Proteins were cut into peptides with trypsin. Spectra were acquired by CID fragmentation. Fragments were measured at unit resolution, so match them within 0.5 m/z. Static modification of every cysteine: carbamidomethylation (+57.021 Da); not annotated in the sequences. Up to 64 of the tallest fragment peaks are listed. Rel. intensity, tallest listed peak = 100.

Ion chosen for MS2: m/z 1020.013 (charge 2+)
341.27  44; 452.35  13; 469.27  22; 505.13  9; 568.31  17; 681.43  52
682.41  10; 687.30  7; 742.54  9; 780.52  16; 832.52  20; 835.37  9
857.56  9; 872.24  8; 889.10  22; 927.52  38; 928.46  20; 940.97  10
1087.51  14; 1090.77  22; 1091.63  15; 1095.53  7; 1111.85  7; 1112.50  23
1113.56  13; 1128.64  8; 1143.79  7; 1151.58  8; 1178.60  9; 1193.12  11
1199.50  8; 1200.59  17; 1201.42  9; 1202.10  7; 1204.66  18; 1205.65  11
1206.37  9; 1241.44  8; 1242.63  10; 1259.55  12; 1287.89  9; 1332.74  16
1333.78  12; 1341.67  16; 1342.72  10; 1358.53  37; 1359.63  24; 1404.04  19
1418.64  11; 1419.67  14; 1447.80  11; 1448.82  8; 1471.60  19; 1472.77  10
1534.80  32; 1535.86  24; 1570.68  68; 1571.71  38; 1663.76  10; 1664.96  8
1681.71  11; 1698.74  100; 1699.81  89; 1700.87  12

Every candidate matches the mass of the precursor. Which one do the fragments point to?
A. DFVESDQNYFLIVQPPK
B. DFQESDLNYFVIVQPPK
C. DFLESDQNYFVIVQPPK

Final answer: C, DFLESDQNYFVIVQPPK. Counting the matched b and y ions gives 9 for A, 16 for B and 22 for C.

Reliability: 99%
Fragment ions:
341.27,y3
469.27,y4
505.13,b4
568.31,y5
681.43,y6
682.41,y6 13C
780.52,y7
832.52,y14++
835.37,b7
889.10,y15++
927.52,y8
928.46,y8 13C
1090.77,y9
1091.63,y9 13C
1095.53,b9-NH3
1112.50,b9
1113.56,b9 13C
1204.66,y10
1205.65,y10 13C
1241.44,b10-H2O
1259.55,b10
1332.74,y11
1333.78,y11 13C
1358.53,b11
1359.63,b11 13C
1447.80,y12
1448.82,y12 13C
1471.60,b12
1472.77,b12 13C
1534.80,y13
1535.86,y13 13C
1570.68,b13
1571.71,b13 13C
1663.76,y14
1664.96,y14 13C
1681.71,b14-NH3
1698.74,b14
1699.81,b14 13C